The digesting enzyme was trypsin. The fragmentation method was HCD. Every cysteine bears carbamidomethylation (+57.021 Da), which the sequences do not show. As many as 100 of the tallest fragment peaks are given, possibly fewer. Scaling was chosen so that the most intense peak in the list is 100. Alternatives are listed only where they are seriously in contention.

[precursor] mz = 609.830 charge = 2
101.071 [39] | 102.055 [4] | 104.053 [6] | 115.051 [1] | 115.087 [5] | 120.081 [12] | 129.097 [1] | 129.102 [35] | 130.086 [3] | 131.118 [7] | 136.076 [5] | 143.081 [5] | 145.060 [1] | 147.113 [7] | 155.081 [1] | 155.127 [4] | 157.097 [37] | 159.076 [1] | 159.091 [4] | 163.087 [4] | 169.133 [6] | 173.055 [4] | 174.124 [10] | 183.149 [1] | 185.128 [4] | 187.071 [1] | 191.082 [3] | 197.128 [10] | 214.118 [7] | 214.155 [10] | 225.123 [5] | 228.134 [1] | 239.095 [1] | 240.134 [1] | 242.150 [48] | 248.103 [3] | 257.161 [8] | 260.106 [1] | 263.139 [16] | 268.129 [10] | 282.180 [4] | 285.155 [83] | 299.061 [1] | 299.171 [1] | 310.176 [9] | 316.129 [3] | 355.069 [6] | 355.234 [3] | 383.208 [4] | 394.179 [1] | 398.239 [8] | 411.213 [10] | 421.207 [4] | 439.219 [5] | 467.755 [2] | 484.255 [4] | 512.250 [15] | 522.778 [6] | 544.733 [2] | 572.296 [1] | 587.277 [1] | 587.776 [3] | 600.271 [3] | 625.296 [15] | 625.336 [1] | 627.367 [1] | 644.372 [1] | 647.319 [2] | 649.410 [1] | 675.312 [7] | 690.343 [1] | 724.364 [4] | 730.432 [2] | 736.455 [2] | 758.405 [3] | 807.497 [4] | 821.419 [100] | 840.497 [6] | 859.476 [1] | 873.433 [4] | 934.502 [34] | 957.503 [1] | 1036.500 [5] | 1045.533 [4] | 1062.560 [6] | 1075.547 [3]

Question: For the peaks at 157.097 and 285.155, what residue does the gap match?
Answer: The gap comes to 128.058. The residue that fits is glutamine (Q), residue mass 128.059.

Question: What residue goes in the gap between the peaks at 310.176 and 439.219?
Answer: The step is 129.043; glutamate (E) has residue mass 129.043 and matches it.

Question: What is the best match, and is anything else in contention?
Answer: [Carbamyl]-LQLPVWEYK
Match confidence: 99%

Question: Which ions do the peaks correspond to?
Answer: imm(Q) 101.071, imm(E) 102.055, a1 129.102, y1-NH3 130.086, imm(Y) 136.076, y1 147.113, b1 157.097, imm(W) 159.091, internal PV-CO 169.133, internal PV 197.128, internal QL-CO 214.155, internal QL 242.150, a2 257.161, b2-NH3 268.129, b2 285.155, y2 310.176, internal WE 316.129, internal PVW 383.208, b3 398.239, y6 2+ 411.213, y3-H2O 421.207, y3 439.219, y7 2+ 467.755, internal PVWE 512.250, y8-H2O 2+ 522.778, y4 625.296, internal PVWEY 675.312, y5 724.364, y6 821.419, y7 934.502, y8-NH3 1045.533, y8 1062.560